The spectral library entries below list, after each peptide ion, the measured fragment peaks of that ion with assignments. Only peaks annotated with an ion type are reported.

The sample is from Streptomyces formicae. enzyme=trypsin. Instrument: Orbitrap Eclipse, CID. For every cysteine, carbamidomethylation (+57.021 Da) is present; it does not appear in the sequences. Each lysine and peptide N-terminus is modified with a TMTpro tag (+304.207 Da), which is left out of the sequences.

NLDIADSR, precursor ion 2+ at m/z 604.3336
419.2700 2 b1
532.3381 2 b2
561.2941 29 y5
647.3771 32 b3
760.4551 4 b4
789.3970 1 y7
831.5151 4 b5
946.5140 100 b6
1033.5291 2 b7
Assignment confidence: 99%